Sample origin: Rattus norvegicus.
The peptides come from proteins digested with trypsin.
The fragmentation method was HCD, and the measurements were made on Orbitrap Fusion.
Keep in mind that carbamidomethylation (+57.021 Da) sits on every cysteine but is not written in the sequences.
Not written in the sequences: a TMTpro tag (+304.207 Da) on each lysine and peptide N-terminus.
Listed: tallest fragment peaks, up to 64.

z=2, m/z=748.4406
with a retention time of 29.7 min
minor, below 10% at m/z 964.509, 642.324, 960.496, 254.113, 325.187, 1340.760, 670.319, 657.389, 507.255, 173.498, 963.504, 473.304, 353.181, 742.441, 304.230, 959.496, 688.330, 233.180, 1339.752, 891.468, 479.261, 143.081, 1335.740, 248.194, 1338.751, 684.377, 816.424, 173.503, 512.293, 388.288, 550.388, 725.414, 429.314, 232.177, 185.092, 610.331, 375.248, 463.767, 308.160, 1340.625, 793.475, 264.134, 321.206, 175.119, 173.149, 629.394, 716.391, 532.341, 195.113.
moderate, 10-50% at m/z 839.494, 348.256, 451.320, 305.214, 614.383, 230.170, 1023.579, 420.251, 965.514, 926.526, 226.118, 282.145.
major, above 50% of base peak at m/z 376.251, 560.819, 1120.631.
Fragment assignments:
m/z 451.320: y1 +K
m/z 614.383: y2 +Y
m/z 742.441: y3 +Q
m/z 839.494: y4 +P
m/z 420.251: y4++
m/z 926.526: y5 +S
m/z 463.767: y5++
m/z 1023.579: y6 +P
m/z 512.293: y6++
m/z 1120.631: y7 +P
m/z 560.819: y7++
m/z 376.251: b1 +A
m/z 473.304: b2 +P
m/z 657.389: b4 +PS
m/z 725.414: y3-NH3
m/z 348.256: a1
m/z 629.394: a4
m/z 185.092: internal PS
m/z 195.113: internal PP
m/z 226.118: internal PQ
m/z 264.134: internal PPS-H2O
m/z 282.145: internal PPS
m/z 507.255: internal PPSPQ
m/z 670.319: internal PPSPQY
m/z 305.214: tag ion
Potential peptides:
#1 APPSPQYK, very high, 99%
Modified residues: only the fixed ones
Formula: C57[13C]14H112N12[15N]4O18
Precursor error: -1.7 ppm
Backbone bonds with an ion: 7 of 7
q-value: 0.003